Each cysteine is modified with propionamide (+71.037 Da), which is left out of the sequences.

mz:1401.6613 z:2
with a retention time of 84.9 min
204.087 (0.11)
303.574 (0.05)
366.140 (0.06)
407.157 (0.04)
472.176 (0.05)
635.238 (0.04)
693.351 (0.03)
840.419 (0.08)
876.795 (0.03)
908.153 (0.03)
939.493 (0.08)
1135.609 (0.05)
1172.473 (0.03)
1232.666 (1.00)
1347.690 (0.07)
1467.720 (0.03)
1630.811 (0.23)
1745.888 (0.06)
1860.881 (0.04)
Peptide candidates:
- YSSSIYNQNDPWDPPVVFEEFLR	strong
Formula: C130H180N30O40; Theoretical neutral mass: 2801.2973 Da; Mass error: +3.8 ppm; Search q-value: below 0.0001; Protein match: Amine oxidase (AOC1, Q3MHQ1); Location: 636-658; Species: Bos taurus
Interpreted peaks:
693.351	y5
840.419	y6
939.493	y7
1135.609	y9
1232.666	y10
1347.690	y11
1630.811	y13
1172.473	b10
407.157	b4-H2O
472.176	internal-NQND

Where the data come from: Sample source (organism): Bos taurus. Sample conditions: strain: German Holstein; material: kidney cortex and medulla; medium: total mixed ration, 15% crude protein. The protease here was trypsin. Instrument | Q Exactive HF.